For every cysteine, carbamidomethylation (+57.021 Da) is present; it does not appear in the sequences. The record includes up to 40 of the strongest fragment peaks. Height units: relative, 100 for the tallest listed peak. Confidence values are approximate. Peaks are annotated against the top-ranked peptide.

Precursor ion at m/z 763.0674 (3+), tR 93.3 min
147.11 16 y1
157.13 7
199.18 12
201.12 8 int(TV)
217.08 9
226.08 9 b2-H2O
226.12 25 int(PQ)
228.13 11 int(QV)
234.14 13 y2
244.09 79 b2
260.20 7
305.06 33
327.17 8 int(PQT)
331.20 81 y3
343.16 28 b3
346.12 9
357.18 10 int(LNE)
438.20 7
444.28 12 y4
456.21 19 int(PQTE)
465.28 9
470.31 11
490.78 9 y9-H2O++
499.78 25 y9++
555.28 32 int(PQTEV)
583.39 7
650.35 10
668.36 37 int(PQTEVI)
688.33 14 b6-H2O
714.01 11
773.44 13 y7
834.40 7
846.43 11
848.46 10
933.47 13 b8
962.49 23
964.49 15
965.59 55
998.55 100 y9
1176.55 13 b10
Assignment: DQVYTVNLNEIPQTEVIPSK (confidence 99%)
Mods: none; Elemental formula: C101H163N25O35; Calculated mass: 2286.1743 Da; Intensity explained: 69%; Cleavages seen: 10 of 19; Species: Mus musculus; Observed mass: 2286.180 Da; Residues the ladder does not order: D1-Q2, Y4-L8, N9-E10, P12-Q13, T14-V16
Probably mixed in: TDESQPWVLPVVR (2+), giving b2 217.08, b3 346.12, y4 470.31, y5 583.39, y8 965.59

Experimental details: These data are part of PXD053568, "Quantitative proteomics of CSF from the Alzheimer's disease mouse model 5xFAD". The origin of the sample is Mus musculus. Experimental condition: material: cerebrospinal fluid. Digestion enzyme: trypsin. Instrument used: Q Exactive HF. Fragmentation used: HCD.